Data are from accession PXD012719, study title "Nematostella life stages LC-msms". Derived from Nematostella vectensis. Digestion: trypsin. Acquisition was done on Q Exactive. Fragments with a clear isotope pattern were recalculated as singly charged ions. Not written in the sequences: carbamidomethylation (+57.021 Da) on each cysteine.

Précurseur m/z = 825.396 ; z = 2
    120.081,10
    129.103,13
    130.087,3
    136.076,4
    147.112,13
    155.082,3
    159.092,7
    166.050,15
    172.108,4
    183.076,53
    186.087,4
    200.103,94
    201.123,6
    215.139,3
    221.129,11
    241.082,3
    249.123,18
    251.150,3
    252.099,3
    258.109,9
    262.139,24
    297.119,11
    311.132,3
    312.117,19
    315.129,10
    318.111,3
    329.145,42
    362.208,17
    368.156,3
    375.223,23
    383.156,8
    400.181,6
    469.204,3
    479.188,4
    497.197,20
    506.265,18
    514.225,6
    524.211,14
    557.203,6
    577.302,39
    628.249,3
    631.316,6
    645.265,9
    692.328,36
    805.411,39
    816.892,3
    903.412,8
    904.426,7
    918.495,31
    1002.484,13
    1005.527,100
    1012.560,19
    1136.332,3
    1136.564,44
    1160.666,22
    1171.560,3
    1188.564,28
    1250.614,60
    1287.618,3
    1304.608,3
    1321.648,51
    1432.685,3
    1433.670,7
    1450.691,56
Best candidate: AQEANMSLLDAMLDK - 0.99
Modifications: none
Chemical formula: C68H116N18O25S2
Calculated mass: 1648.7800 Da
Explained intensity: 78%
Bond coverage: 13 of 14
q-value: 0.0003
Order not shown by the fragments: A1-Q2
Matched peaks: 129.103 y1-H2O, 130.087 y1-NH3, 147.112 y1, 172.108 a2, 183.076 b2-NH3, 186.087 internal AN, 200.103 b2, 201.123 internal SL, 258.109 internal QE, 262.139 y2, 297.119 internal EAN-H2O, 311.132 b3-H2O, 312.117 b3-NH3, 315.129 internal EAN, 318.111 internal DAM, 329.145 b3, 375.223 y3, 383.156 b4-NH3, 400.181 b4, 497.197 b5-NH3, 506.265 y4, 514.225 b5, 577.302 y5, 645.265 b6, 692.328 y6, 805.411 y7, 918.495 y8, 1005.527 y9, 1136.564 y10, 1250.614 y11, 1321.648 y12, 1432.685 y13-H2O, 1433.670 y13-NH3, 1450.691 y13